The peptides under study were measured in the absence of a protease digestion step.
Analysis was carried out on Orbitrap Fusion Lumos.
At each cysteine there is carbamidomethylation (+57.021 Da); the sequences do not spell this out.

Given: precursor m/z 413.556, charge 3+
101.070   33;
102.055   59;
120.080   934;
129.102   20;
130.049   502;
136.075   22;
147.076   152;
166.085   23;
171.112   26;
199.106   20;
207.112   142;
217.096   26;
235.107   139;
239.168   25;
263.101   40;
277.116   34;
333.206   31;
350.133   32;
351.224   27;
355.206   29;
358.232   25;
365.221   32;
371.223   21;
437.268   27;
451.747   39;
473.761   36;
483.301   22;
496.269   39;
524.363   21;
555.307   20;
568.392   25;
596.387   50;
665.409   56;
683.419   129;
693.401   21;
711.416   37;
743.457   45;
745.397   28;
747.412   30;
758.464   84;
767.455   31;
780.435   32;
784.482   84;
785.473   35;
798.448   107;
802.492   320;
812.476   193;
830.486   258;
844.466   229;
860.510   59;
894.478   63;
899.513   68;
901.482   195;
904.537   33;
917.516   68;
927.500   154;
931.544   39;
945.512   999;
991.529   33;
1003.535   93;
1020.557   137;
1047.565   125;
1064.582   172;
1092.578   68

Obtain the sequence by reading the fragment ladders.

A neutral mass of 1237.646 Da follows from the precursor at m/z 413.556 with charge 3+.

b series read N-terminus first; origin at a proton (1.007):
b2 199.106: +198.099 = a gap that could be P + T
b3 355.206: +156.100 = R
b4 483.301: +128.095 = K
b5 596.387: +113.086 = L/I
b6 683.419: +87.032 = S
b7 830.486: +147.067 = F
b8 945.512: +115.026 = D
b9 1092.578: +147.066 = F
Delta (MH+ - H2O - last b): 128.06 = Q

These singly charged ions give only part of the sequence: (198.099 Da)RKLSFDFQ. Mass does not tell L from I, so L stands for either.

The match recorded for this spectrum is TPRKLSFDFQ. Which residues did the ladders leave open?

Gap 198.099 -> TP (198.100)
Whole peptide: calculated 1237.646 Da, measured 1237.646.

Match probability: 99%
Fragment annotation:
101.070,Imm-Q
120.080,Imm-F
130.049,y1-NH3
147.076,y1
171.112,a2
199.106,b2
207.112,SF-CO internal
217.096,SF-H2O internal
235.107,SF internal
263.101,FD internal
277.116,y2-NH3
333.206,b6-H2O 2+
350.133,SFD internal
355.206,b3
483.301,b4
568.392,a5
596.387,b5
665.409,b6-H2O
683.419,b6
802.492,a7
812.476,b7-H2O
830.486,b7
917.516,a8
927.500,b8-H2O
945.512,b8
1064.582,a9
1092.578,b9